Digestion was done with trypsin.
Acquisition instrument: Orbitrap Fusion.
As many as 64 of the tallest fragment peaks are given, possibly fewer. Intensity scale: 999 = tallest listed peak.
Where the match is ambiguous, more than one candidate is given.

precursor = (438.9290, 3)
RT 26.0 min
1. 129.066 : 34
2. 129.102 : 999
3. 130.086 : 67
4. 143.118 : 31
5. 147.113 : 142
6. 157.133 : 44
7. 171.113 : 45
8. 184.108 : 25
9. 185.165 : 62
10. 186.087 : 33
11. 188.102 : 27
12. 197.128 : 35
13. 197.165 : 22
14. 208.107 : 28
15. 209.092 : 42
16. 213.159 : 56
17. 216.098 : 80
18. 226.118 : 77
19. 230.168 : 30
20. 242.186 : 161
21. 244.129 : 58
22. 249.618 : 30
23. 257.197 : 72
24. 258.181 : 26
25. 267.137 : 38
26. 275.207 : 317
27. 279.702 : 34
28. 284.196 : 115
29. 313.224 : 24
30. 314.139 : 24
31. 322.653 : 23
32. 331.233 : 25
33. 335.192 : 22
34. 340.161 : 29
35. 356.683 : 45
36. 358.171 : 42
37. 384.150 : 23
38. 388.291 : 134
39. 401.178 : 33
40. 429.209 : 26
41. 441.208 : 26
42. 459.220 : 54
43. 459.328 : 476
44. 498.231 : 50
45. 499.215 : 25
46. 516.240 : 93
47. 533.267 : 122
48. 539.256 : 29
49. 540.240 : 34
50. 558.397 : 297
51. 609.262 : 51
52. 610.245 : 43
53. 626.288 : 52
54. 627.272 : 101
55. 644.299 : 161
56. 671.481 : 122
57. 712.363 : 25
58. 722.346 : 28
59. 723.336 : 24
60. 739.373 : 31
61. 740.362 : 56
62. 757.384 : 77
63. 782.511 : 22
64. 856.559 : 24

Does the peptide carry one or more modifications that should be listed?
No.

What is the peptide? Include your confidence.
* DKNTGQLVALKK, probability 99%

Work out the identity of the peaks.
mz,ion
129.102,y1-H2O
130.086,y1-NH3
143.118,int. VA-CO
147.113,y1
171.113,int. VA
185.165,int. LV-CO
186.087,int. GQ
188.102,int. NT-CO
213.159,int. LV
216.098,int. NT
226.118,b2-H2O
230.168,y4²⁺
242.186,int. LK
244.129,b2
249.618,b5-H2O²⁺
257.197,y2-H2O
258.181,y2-NH3
275.207,y2
279.702,y5²⁺
284.196,int. LVA
313.224,int. ALK
314.139,b6-NH3²⁺
322.653,b6²⁺
340.161,b3-H2O
358.171,b3
388.291,y3
401.178,int. NTGQ
441.208,b4-H2O
459.220,b4
459.328,y4
498.231,b5-H2O
499.215,b5-NH3
516.240,b5
558.397,y5
626.288,b6-H2O
627.272,b6-NH3
644.299,b6
671.481,y6
739.373,b7-H2O
740.362,b7-NH3
757.384,b7
782.511,y7-NH3
856.559,y8

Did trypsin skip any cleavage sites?
Total missed: 2 (after K2 and K11).

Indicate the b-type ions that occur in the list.
b2, b3, b4, b5, b6 and b7.

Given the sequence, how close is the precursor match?
By calculation the m/z is 438.9295, which means an error of -1.2 ppm.

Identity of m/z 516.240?
m/z 516.240 represents b5, namely the first 5 residues (DKNTG), charge 1+.